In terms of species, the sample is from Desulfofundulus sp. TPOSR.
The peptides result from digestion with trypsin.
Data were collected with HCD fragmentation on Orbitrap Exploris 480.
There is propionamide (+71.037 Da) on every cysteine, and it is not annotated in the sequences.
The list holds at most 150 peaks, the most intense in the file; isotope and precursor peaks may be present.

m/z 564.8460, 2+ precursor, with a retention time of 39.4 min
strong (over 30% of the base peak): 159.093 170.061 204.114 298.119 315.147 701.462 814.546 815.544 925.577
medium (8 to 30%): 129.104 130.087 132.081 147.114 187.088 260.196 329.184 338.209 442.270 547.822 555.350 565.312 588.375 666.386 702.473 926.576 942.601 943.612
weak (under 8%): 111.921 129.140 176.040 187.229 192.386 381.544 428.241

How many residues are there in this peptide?
9 residues long.

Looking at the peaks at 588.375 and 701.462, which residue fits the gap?
The peaks are 113.087 apart, matching leucine or isoleucine (L/I) with residue mass 113.084.

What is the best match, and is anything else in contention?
{"WQLLTNIIK": 0.99}

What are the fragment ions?
| m/z | ion |
|---|---|
| 159.093 | Imm-W |
| 814.546 | y7 |
| 925.577 | y8-NH3 |
| 298.119 | b2-NH3 |
| 701.462 | y6 |
| 815.544 | y7 isotope |
| 315.147 | b2 |
| 588.375 | y5 |
| 442.270 | int. LLTN |
| 926.576 | y8-NH3 isotope |
| 942.601 | y8 |
| 329.184 | int. LTN |
| 147.114 | y1 |
| 129.104 | y1-H2O |
| 943.612 | y8 isotope |
| 130.087 | y1-NH3 |
| 260.196 | y2 |

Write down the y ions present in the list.
y1, y2, y5, y6, y7 and y8.

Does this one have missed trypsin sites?
No site was missed.

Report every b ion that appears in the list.
b2.